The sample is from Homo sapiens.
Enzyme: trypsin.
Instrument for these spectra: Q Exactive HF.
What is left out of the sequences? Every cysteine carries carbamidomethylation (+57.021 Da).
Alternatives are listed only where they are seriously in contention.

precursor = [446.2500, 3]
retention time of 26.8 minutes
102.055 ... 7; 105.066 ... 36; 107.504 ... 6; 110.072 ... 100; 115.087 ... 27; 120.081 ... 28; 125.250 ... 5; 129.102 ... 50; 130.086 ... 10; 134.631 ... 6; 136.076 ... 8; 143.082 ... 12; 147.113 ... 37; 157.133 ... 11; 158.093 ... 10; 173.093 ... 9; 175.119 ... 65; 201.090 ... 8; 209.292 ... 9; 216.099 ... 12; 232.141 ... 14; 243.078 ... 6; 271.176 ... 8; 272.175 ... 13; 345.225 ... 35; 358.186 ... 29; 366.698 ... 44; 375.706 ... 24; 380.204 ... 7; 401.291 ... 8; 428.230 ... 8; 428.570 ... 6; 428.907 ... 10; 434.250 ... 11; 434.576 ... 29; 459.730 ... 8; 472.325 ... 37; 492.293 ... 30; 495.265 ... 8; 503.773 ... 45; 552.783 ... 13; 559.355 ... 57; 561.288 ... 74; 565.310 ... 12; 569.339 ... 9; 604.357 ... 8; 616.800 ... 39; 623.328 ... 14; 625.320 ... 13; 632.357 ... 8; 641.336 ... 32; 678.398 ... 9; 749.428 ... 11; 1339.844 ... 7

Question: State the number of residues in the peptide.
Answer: The peptide is 12 residues long.

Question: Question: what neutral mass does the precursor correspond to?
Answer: 1335.728 Da, the result of (m/z minus 1.00728) times 3.

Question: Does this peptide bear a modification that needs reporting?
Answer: Modifications to report: none.

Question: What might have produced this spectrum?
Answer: EALRGNHSALLR - very likely

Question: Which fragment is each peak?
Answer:
102.06	a1
110.07	imm H
158.09	y1-NH3
173.09	a2
175.12	y1
201.09	b2
271.18	y2-NH3
401.29	y3
434.25	y8^2
459.73	b9-H2O^2
472.33	y4
503.77	y9-NH3^2
559.36	y5
604.36	y11^2
623.33	b6-H2O
641.34	b6
678.40	y6-H2O

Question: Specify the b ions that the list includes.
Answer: b2 and b6.

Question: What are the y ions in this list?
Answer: y1, y3, y4, y5, y8 and y11.

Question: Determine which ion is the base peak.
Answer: At m/z 110.072: imm H, corresponding to the immonium ion of histidine.